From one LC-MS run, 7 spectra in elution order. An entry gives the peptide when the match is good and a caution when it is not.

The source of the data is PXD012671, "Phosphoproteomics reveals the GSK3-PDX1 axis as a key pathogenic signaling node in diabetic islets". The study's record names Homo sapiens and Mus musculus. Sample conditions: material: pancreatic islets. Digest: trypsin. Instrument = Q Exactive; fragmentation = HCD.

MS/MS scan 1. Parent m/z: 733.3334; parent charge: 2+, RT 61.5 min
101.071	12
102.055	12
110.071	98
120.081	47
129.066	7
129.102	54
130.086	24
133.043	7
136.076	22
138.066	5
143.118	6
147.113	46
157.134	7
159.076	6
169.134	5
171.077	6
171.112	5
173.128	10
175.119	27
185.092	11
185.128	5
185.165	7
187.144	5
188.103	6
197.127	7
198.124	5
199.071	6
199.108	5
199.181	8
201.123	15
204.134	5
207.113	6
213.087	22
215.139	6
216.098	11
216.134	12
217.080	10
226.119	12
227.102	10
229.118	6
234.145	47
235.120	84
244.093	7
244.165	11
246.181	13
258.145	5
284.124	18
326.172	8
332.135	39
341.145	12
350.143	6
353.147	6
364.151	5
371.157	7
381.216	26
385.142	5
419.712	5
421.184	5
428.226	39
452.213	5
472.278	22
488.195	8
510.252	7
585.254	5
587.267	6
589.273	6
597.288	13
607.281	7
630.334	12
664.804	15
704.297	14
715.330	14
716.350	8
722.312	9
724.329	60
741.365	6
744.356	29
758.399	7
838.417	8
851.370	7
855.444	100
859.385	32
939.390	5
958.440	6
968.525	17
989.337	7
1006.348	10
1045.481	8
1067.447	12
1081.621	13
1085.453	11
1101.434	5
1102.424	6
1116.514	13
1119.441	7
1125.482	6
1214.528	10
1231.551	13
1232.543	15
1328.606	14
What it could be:
1. HPDASVN[Deamidated]FSEFSK, 0.99
Peak annotations:
- y1 +K, 147.113
- y2 +S, 234.145
- y3 +F, 381.216
- y4 +E, 510.252
- y5 +S, 597.288
- y6 +F, 744.356
- y7 +N[Deamidated], 859.385
- y8 +V, 958.440
- y9 +S, 1045.481
- y10 +A, 1116.514
- y11 +D, 1231.551
- y12 +P, 1328.606
- y12(2+), 664.804
- b2 +HP, 235.120
- b3 +D, 350.143
- b4 +A, 421.184
- b6 +SV, 607.281
- b7 +N[Deamidated], 722.312
- b10 +FSE, 1085.453
- b11 +F, 1232.543
- y1-H2O, 129.102
- y1-NH3, 130.086
- y2-H2O, 216.134
- b3-H2O, 332.135
- b6-H2O, 589.273
- b7-H2O, 704.297
- b7-NH3(2+), 353.147
- b8-H2O, 851.370
- b9-NH3, 939.390
- b10-H2O, 1067.447
- b11-H2O, 1214.528
- p-H2O(2+), 724.329
- internal AS, 159.076
- internal PD-CO, 185.092
- internal SE-H2O, 199.071
- internal PD, 213.087
- internal SE, 217.080
- internal ASV, 258.145
- internal PDA, 284.124
- internal FSE, 364.151
- internal PDAS, 371.157
- internal PDASVN[Deamidated], 585.254
- imm(E), 102.055
- imm(H), 110.071
- imm(F), 120.081

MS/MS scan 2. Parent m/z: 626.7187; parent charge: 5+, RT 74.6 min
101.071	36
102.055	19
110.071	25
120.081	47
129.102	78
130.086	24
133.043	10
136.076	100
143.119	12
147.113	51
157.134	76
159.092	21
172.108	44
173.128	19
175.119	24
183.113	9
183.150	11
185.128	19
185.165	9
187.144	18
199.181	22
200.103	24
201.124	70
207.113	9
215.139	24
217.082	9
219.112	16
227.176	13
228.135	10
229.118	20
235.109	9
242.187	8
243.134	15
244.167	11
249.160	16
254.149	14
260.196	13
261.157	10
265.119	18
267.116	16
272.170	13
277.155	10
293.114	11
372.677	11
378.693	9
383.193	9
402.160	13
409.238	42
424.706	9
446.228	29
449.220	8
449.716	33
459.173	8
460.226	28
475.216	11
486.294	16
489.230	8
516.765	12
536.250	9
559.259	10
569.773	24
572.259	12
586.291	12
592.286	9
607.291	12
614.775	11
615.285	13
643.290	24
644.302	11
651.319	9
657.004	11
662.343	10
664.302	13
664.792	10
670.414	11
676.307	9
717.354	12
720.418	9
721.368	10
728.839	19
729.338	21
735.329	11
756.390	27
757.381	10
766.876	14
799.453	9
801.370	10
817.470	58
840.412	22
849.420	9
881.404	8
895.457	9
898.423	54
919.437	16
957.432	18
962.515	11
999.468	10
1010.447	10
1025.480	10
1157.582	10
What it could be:
1. ALSD[Dehydrated]HHIYLEGTLLKPNM[Oxidation]VTPGHAC[Carbamidomethyl]TQK, 0.65
2. ALS[Dehydrated]DHHIYLEGTLLKPNM[Oxidation]VTPGHAC[Carbamidomethyl]TQK, 0.15
3. ALS[Dehydrated]DHHIYLEGTLLKP[Oxidation]NMVTPGHAC[Carbamidomethyl]TQK, 0.05
Peak annotations (first sequence):
- y1 +K, 147.113
- y4 +C[Carbamidomethyl]TQ, 536.250
- y5 +A, 607.291
- y6(2+) +H, 372.677
- y7 +G, 801.370
- y8 +P, 898.423
- y8(2+), 449.716
- y9 +T, 999.468
- y13(2+), 728.839
- y15(2+) +LK, 849.420
- y18(3+) +GTL, 657.004
- b2 +AL, 185.128
- b6, 643.290
- b7 +I, 756.390
- b7(2+), 378.693
- b8 +Y, 919.437
- b8(2+), 460.226
- b9(2+) +L, 516.765
- y1-H2O, 129.102
- y1-NH3, 130.086
- y8-NH3, 881.404
- y11-NH3(2+), 614.775
- y15-H2O(2+), 840.412
- b3-H2O, 254.149
- b12-H2O(2+), 651.319
- a2, 157.134
- a3, 244.167
- internal SD[Dehydrated]HH, 459.173
- internal PNM[Oxidation]VT, 559.259
- imm(Q), 101.071
- imm(E), 102.055
- imm(H), 110.071
- imm(C(cam)), 133.043
- imm(Y), 136.076
- y13(2+) M+1, 729.338

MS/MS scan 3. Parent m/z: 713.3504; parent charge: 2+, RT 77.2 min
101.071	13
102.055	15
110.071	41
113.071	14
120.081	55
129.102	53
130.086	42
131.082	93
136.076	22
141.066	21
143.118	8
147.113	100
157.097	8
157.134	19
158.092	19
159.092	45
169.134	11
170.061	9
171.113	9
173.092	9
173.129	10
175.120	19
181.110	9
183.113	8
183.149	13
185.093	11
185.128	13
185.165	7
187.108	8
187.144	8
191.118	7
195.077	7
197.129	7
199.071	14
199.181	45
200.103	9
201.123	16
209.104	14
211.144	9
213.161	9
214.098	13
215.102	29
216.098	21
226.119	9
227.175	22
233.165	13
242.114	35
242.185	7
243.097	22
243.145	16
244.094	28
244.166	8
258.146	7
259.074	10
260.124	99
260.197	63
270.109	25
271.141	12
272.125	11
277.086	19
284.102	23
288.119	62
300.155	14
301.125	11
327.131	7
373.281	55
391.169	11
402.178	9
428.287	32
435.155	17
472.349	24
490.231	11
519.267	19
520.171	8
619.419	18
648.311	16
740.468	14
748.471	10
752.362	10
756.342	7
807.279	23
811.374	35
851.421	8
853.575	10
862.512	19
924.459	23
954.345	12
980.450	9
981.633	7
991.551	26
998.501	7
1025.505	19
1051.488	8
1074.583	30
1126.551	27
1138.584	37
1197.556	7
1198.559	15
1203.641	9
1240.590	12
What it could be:
1. [Carbamidomethyl]-TEM[Oxidation]ENEFVLIK, 0.65
2. none of these, 0.35
Peak annotations:
- y1 +K, 147.113
- y2 +I, 260.197
- y3 +L, 373.281
- y4 +V, 472.349
- y5 +F, 619.419
- y7 +NE, 862.512
- y8 +E, 991.551
- y9 +M[Oxidation], 1138.584
- b2 +[Carbamidomethyl]-TE, 288.119
- b3 +M[Oxidation], 435.155
- b6 +ENE, 807.279
- b7 +F, 954.345
- y1-H2O, 129.102
- y1-NH3, 130.086
- y2-H2O, 242.185
- y9-CH4SO, 1074.583
- b2-H2O, 270.109
- a1, 131.082
- a2, 260.124
- internal NEFV, 490.231
- internal EM[Oxidation]EN, 520.171
- imm(E), 102.055
- imm(F), 120.081

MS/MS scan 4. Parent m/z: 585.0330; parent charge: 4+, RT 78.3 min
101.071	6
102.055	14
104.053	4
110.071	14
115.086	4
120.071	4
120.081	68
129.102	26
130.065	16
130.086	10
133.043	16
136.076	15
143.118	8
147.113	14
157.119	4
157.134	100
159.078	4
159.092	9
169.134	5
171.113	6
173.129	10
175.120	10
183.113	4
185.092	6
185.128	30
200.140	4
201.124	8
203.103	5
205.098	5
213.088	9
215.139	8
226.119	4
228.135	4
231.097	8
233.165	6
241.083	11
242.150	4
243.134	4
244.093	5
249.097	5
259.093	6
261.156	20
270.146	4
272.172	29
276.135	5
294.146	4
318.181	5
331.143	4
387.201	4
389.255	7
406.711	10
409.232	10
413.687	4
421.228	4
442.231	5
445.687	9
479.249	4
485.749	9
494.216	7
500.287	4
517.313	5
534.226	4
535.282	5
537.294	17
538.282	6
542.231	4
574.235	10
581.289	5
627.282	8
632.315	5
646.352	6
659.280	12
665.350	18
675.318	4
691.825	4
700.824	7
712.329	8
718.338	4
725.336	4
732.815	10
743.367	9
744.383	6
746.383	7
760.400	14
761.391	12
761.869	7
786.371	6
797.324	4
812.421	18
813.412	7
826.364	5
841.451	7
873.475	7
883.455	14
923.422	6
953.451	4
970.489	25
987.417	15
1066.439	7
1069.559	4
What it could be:
1. KFIQENIFGIC[Carbamidomethyl]PHM[Oxidation]TEDNK, 0.70
2. none of these, 0.30
Peak annotations:
- y1 +K, 147.113
- y2 +N, 261.156
- y7(2+), 445.687
- y8 +P, 987.417
- y8(2+), 494.216
- y9(2+) +C[Carbamidomethyl], 574.235
- y11(2+) +GI, 659.280
- y12(2+) +F, 732.815
- b3 +KFI, 389.255
- b4 +Q, 517.313
- b5 +E, 646.352
- b6 +N, 760.400
- b7 +I, 873.475
- y1-H2O, 129.102
- y1-NH3, 130.086
- y7-CH4SO, 826.364
- y7-CH4SO(2+), 413.687
- y8-CH4SO, 923.422
- y9-CH4SO(2+), 542.231
- y11-CH4SO(2+), 627.282
- b4-NH3, 500.287
- b6-NH3, 743.367
- internal IFG, 318.181
- internal GIC[Carbamidomethyl], 331.143
- imm(Q), 101.071
- imm(E), 102.055
- imm(M), 104.053
- imm(H), 110.071
- imm(F), 120.081
- imm(C(cam)), 133.043

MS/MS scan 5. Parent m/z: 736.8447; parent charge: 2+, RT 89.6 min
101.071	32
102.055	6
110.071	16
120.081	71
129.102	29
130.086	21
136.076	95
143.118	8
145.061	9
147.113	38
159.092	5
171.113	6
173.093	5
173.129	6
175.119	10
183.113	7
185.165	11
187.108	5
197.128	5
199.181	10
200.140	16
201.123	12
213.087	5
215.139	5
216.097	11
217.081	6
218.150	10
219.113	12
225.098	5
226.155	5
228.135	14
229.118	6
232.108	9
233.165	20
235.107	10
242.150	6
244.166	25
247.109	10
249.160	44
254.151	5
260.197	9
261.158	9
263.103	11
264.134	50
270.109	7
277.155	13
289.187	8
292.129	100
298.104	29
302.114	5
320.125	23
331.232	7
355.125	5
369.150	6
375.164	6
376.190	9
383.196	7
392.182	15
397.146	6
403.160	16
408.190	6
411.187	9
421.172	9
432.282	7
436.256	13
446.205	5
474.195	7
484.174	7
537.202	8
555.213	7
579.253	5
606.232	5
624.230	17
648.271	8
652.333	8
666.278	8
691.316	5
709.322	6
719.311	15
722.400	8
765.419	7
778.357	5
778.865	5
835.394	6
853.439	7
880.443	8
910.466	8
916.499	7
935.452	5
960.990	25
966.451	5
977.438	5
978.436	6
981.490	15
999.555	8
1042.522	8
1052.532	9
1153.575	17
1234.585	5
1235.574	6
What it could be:
1. [Carbamidomethyl]-DFTATDLSEFAAK, 0.35
2. none of these, 0.65
Peak annotations:
- y1 +K, 147.113
- y2 +A, 218.150
- y3 +A, 289.187
- y4 +F, 436.256
- y6 +SE, 652.333
- y7 +L, 765.419
- y8 +D, 880.443
- y9 +T, 981.490
- y10 +A, 1052.532
- y11 +T, 1153.575
- b2 +[Carbamidomethyl]-DF, 320.125
- b3 +T, 421.172
- y1-H2O, 129.102
- y1-NH3, 130.086
- y2-H2O, 200.140
- y2-NH3, 201.123
- b2-H2O, 302.114
- b3-H2O, 403.160
- b4-H2O, 474.195
- a1, 145.061
- a2, 292.129
- imm(E), 102.055
- imm(F), 120.081

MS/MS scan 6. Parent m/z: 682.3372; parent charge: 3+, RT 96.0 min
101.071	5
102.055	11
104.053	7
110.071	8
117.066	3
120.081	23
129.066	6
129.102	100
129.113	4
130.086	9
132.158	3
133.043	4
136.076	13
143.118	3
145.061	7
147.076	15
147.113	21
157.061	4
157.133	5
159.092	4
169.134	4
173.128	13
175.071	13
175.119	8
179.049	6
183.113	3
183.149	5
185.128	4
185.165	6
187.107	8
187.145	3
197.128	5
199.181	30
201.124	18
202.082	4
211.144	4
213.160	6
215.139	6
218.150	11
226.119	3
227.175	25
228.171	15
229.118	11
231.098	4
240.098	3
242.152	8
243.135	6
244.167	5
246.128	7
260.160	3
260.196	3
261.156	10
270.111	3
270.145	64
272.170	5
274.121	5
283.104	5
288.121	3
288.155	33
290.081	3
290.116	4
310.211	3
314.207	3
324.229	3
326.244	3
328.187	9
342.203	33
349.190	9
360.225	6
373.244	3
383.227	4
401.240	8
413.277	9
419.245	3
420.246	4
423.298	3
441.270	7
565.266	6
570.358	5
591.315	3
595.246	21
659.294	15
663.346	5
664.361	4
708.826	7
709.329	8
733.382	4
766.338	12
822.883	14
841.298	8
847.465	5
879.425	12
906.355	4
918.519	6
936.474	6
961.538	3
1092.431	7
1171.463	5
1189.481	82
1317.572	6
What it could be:
1. SSILLDVKPWD[Dehydrated]DETDMAK, 0.40
2. SSILLDVKPWDD[Dehydrated]ETDMAK, 0.40
3. SSILLDVKPWDDE[Dehydrated]TDMAK, 0.10
Peak annotations (first sequence):
- y1 +K, 147.113
- y2 +A, 218.150
- y3 +M, 349.190
- y5 +TD, 565.266
- y8 +D[Dehydrated]DE, 906.355
- y9 +W, 1092.431
- y10 +P, 1189.481
- y10(2+), 595.246
- y11 +K, 1317.572
- y11(2+), 659.294
- y12(2+) +V, 708.826
- y13(2+) +D, 766.338
- y14(2+) +L, 822.883
- y15(2+) +L, 879.425
- b2 +SS, 175.071
- b3 +I, 288.155
- b4 +L, 401.240
- y1-H2O, 129.102
- y1-NH3, 130.086
- y2-NH3, 201.124
- y10-H2O, 1171.463
- b2-H2O, 157.061
- b3-H2O, 270.145
- b4-H2O, 383.227
- b8-NH3(2+), 420.246
- a2, 147.076
- a3, 260.160
- a4, 373.244
- internal IL-CO, 199.181
- internal IL, 227.175
- internal VK, 228.171
- internal LD, 229.118
- internal ET, 231.098
- internal SIL, 314.207
- internal LDV, 328.187
- internal LLD, 342.203
- internal LLDV, 441.270
- imm(E), 102.055
- imm(M), 104.053
- imm(W), 159.092
- y12(2+) M+1, 709.329

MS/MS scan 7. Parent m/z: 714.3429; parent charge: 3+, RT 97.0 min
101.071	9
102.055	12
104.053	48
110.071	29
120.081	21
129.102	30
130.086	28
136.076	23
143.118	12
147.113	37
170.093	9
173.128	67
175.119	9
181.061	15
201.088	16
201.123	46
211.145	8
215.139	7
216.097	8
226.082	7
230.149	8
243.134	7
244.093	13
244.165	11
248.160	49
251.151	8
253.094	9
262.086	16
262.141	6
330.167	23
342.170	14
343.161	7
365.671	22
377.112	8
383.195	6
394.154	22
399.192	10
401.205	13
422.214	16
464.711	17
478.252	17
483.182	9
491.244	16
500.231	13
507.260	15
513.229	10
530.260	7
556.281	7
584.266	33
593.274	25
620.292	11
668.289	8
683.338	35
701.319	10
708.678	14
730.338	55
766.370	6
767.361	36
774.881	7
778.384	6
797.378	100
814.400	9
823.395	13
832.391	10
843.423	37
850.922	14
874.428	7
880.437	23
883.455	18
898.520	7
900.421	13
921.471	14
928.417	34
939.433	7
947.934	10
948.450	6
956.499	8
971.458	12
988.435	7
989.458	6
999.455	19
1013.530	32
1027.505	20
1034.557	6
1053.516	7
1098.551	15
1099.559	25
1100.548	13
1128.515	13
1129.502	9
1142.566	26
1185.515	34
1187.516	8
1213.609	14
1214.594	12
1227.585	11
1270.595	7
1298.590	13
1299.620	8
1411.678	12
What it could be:
1. ERVEAVN[Ammonia-loss]M[Oxidation]AEGIIHDTETK, 0.65
2. none of these, 0.35
Peak annotations:
- y1 +K, 147.113
- y2 +T, 248.160
- y4 +TE, 478.252
- y5 +D, 593.274
- y6 +H, 730.338
- y6(2+), 365.671
- y7 +I, 843.423
- y7(2+), 422.214
- y8 +I, 956.499
- y9 +G, 1013.530
- y9(2+), 507.260
- y10 +E, 1142.566
- y11 +A, 1213.609
- y15(2+), 814.400
- b8, 928.417
- b8(2+), 464.711
- b9 +A, 999.455
- b9(2+), 500.231
- b10 +E, 1128.515
- b11 +G, 1185.515
- b12 +I, 1298.590
- b13 +I, 1411.678
- b14(2+) +H, 774.881
- b15(2+) +D, 832.391
- y1-H2O, 129.102
- y1-NH3, 130.086
- y2-H2O, 230.149
- b11-H2O(2+), 584.266
- b14-NH3(2+), 766.370
- b15-H2O(2+), 823.395
- b18-NH3(2+), 989.458
- a1, 102.055
- a8, 900.421
- a9, 971.458
- p-NH3(3+), 708.678
- internal EA, 201.088
- internal IH, 251.151
- internal HD, 253.094
- internal HDTE, 483.182
- imm(M), 104.053
- imm(H), 110.071